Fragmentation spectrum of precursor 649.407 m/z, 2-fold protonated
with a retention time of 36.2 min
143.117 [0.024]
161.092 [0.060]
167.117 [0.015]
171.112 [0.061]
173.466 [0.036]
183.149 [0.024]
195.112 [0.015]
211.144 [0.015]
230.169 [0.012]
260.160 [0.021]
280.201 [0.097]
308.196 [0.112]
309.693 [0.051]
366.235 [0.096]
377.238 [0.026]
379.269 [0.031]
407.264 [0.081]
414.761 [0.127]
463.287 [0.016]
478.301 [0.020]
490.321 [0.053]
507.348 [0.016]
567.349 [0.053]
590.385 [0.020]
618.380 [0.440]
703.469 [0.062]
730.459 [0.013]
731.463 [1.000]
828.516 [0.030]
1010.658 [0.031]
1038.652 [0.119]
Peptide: (+229.16)-FLQLPPIVAA, probability 0.99
Matched intensity: 83%
Bond coverage: 7 of 9
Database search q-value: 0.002
Protein match: Phenol 2-monooxygenase-like protein (CTHT_0053520, G0SDZ2)
Location: 672-681
Species: Chaetomium thermophilum
Observed mass: 1296.799 Da
Peak identities: y2+ = 161.09 | y3+ = 260.16 | y6+ = 567.35 | b1+ = 377.24 | b2+ = 490.32 | b3+ = 618.38 | b4+ = 731.46 | b5+ = 828.52 | b7+ = 1038.65 | a3+ = 590.39 | a4+ = 703.47 | a7+ = 1010.66 | internal-VA-CO = 143.12 | internal-PP-CO = 167.12 | internal-VA = 171.11 | internal-LP-CO = 183.15 | internal-PP = 195.11 | internal-LP = 211.14 | internal-LPP = 308.20 | internal-PPIV = 407.26 | internal-PPIVA = 478.30 | tag ion = 230.17

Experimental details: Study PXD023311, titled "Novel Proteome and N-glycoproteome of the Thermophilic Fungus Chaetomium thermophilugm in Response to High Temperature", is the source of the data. Source species: Thermochaetoides thermophila. Experimental condition: strain: CGMCC 3.17990; material: mycelium; medium: CCM medium; time: 3 days growth; temperature: 30, 50 and 55 °C mixed in one TMT set; fraction: 11. Enzyme used for proteolysis: trypsin. Mass spectrometer Q Exactive Plus, fragmentation HCD.